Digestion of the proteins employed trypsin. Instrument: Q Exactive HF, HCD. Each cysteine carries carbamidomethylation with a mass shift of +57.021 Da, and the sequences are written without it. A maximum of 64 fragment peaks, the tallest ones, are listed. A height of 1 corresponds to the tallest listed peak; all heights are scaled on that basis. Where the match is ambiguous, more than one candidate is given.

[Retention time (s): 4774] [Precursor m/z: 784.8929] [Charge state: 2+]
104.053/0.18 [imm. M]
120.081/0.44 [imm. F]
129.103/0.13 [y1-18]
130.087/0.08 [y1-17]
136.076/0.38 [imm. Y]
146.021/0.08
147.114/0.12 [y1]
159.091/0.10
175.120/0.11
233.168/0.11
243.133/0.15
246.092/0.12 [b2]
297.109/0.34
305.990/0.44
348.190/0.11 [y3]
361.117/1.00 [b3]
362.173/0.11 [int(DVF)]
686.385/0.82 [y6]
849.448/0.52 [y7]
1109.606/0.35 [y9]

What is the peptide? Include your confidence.
#1 MNDVFLYPLQNSK: near certain, 99%

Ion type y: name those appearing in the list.
y1, y3, y6, y7 and y9.

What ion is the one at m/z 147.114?
m/z 147.114 corresponds to y1, i.e. the last residue (K), charge 1+.